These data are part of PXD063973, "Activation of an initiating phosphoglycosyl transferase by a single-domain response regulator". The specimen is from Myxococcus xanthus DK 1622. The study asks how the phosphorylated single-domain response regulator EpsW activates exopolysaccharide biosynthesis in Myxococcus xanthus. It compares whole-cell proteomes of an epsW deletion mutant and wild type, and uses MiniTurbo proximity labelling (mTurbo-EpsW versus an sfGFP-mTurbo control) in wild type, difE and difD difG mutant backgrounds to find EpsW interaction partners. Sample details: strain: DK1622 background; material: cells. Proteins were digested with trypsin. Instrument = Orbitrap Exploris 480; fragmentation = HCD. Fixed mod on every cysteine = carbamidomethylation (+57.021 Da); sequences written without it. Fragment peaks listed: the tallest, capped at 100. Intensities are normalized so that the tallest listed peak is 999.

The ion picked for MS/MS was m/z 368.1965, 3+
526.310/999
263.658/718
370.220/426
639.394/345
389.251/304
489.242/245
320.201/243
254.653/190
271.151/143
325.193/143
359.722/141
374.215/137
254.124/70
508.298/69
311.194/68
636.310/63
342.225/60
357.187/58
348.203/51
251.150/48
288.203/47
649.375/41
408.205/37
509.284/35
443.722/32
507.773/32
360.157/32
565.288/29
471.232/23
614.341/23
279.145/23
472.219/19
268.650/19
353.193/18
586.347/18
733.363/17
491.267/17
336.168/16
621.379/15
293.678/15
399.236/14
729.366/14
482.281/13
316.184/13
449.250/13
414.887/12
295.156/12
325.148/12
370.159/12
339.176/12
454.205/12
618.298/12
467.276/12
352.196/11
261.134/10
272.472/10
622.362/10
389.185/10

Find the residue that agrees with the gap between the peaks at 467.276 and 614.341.
Observed 147.065, residue mass 147.068, matched to phenylalanine (F).

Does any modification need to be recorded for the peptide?
No reportable modification.

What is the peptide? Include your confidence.
1) NRVPFDQAR [almost certain, 99%]

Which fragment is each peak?
370.220 b3; 489.242 y4; 271.151 b2; 374.215 y3; 254.124 b2-NH3; 636.310 y5; 342.225 a3; 357.187 y3-NH3; 408.205 y7-NH3++; 360.157 internal PFD; 471.232 y4-H2O; 614.341 b5; 472.219 y4-NH3; 353.193 b3-NH3; 586.347 a5; 733.363 y6; 729.366 b6; 618.298 y5-H2O; 467.276 b4

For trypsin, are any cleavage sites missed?
1 left uncut: after R2.